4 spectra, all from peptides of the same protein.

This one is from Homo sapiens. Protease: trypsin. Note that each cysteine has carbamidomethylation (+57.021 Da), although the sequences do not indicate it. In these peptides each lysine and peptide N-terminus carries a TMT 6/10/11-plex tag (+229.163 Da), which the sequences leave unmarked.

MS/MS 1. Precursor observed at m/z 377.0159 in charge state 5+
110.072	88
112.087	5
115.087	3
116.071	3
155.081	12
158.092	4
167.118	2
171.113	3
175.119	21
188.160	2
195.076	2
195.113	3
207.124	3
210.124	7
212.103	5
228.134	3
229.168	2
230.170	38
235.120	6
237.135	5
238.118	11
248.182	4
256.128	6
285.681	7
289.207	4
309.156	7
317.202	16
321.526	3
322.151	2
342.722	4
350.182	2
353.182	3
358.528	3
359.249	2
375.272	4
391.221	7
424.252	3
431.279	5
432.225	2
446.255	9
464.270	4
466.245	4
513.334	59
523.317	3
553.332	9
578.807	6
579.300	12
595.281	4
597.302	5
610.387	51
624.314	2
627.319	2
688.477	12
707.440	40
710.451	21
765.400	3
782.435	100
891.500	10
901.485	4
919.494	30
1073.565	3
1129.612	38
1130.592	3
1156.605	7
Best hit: SPRPDHPGTPPHK
ID confidence: confident
Next best: nothing close
Fragment matches: 782.435: b5+ | 110.072: imm H | 513.334: y2+ | 610.387: y3+ | 707.440: y4+ | 230.170: intact tag | 919.494: b6+ | 317.202: b1+ | 579.300: b9-NH3++ | 155.081: int. PG | 238.118: int. PGT-H2O | 891.500: a6+ | 553.332: b3-NH3+ | 1156.605: b9-H2O+ | 285.681: b3++ | 256.128: int. PGT | 235.120: int. HP | 578.807: b9-H2O++ | 112.087: imm R-NH3 | 901.485: b6-H2O+ | 289.207: a1+ | 321.526: y7+++ | 195.113: int. PP | 353.182: int. PGTP | 424.252: y6-H2O++ | 358.528: b8+++ | 207.124: int. HP-CO | 1073.565: b8+ | 359.249: y1-NH3+ | 167.118: int. PP-CO

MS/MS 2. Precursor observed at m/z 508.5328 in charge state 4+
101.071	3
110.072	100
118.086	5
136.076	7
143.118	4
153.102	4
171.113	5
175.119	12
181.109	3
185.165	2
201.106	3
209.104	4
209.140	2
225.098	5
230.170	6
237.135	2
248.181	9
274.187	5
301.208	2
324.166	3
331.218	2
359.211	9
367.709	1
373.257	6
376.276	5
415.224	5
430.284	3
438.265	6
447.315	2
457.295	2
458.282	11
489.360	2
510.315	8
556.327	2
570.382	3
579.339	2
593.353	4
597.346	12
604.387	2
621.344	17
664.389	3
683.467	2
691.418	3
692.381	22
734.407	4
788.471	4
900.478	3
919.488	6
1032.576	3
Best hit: EVYAHAVLGQHSHVVR
ID confidence: confident
Next best: nothing close
Fragment matches: 110.072: imm H | 692.381: b4+ | 621.344: b3+ | 175.119: y1+ | 597.346: y5+ | 458.282: b2+ | 359.211: b1+ | 510.315: y4+ | 136.076: imm Y | 373.257: y3+ | 230.170: intact tag | 919.488: y8+ | 225.098: int. HS | 415.224: b5++ | 274.187: y2+ | 171.113: int. AV | 143.118: int. AV-CO | 734.407: y6+ | 593.353: a3+ | 209.104: int. AH | 430.284: a2+ | 664.389: a4+ | 324.166: int. SHV | 181.109: int. AH-CO | 900.478: b6+ | 1032.576: y9+ | 101.071: imm Q | 237.135: int. HV | 209.140: int. HV-CO | 331.218: a1+ | 579.339: y5-H2O+ | 367.709: y6++

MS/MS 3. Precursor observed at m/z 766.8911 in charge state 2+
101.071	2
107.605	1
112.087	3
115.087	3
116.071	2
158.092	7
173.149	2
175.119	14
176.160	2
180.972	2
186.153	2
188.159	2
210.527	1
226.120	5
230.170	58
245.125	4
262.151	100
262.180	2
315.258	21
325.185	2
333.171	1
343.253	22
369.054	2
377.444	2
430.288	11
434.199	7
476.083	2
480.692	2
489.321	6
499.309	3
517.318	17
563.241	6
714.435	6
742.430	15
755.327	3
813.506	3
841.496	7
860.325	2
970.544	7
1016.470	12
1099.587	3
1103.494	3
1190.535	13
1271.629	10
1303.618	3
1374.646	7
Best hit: ISSPQVEEGDSR
ID confidence: confident
Next best: nothing close
Fragment matches: 262.151: y2+ | 230.170: intact tag | 343.253: b1+ | 315.258: a1+ | 517.318: b3+ | 742.430: b5+ | 175.119: y1+ | 1190.535: y11+ | 1016.470: y9+ | 430.288: b2+ | 1271.629: b10+ | 158.092: y1-NH3+ | 841.496: b6+ | 434.199: y4+ | 970.544: b7+ | 714.435: a5+ | 489.321: a3+ | 563.241: y5+ | 226.120: int. PQ | 245.125: y2-NH3+ | 112.087: imm R-NH3 | 813.506: a6+ | 1099.587: b8+ | 1103.494: y10+ | 499.309: b3-H2O+ | 101.071: imm Q | 325.185: int. PQV

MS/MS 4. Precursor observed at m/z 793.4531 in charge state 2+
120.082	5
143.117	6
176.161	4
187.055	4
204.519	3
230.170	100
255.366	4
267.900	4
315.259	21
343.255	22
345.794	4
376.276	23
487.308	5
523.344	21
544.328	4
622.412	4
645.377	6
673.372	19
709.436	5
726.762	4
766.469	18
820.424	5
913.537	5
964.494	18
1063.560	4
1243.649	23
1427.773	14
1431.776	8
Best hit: IGSGEFGSVFK
ID confidence: confident
Next best: nothing close
Fragment matches: 230.170: intact tag | 376.276: y1+ | 1243.649: y10+ | 343.255: b1+ | 315.259: a1+ | 523.344: y2+ | 673.372: b5+ | 964.494: b8+ | 766.469: y5+ | 645.377: a5+ | 487.308: b3+ | 120.082: imm F | 913.537: y6+ | 709.436: y4+ | 544.328: b4+ | 1063.560: b9+ | 622.412: y3+

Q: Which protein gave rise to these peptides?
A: Wee1-like protein kinase (WEE1, P30291).

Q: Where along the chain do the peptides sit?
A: SPRPDHPGTPPHK (165-177), IGSGEFGSVFK (305-315), EVYAHAVLGQHSHVVR (346-361), ISSPQVEEGDSR (470-481).

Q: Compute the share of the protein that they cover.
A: The peptides cover 52 of the 646 residues, i.e. 8%.